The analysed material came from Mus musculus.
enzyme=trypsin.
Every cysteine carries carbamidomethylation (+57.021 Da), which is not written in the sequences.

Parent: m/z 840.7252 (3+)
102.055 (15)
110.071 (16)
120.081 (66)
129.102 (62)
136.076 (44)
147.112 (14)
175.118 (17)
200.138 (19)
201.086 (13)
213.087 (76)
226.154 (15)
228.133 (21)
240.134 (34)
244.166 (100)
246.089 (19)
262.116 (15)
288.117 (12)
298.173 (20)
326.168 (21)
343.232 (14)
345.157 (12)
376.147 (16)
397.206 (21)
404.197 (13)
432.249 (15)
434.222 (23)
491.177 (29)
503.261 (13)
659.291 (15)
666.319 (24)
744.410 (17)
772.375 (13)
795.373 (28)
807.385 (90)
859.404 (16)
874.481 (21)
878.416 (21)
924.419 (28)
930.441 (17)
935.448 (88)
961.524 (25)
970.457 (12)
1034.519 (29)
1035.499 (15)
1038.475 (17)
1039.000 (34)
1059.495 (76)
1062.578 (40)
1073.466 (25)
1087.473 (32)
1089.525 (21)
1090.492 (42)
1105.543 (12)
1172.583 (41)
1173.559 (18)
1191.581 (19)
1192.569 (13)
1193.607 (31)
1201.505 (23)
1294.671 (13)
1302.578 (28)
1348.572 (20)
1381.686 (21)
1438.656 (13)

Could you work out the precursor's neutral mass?
2519.154 Da [(m/z − 1.00728) × 3].

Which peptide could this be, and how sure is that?
KQSAEDLSAEIFNYEEYCVPK - 99%

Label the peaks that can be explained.
y2 (244.166) | b10 (1059.495) | b2-H2O²⁺ (120.081) | y1-H2O (129.102) | imm(Y) (136.076) | b11 (1172.583) | b2-NH3 (240.134) | y8 (1087.473) | y7 (924.419) | y6 (795.373) | y5 (666.319) | y9 (1201.505) | y10 (1348.572) | b9 (930.441) | b8 (859.404) | y2-H2O (226.154) | imm(E) (102.055) | b6 (659.291) | y1 (147.112) | y3 (343.232) | b7 (772.375) | y4 (503.261) | int(SAE) (288.117)
Probable second peptide in the scan: VSISTMTSTDLLSAVR (2+, m/z 840.95): y1 (175.118) | b8 (807.385) | y9 (961.524) | y10 (1062.578) | y11 (1193.607) | y13 (1381.686)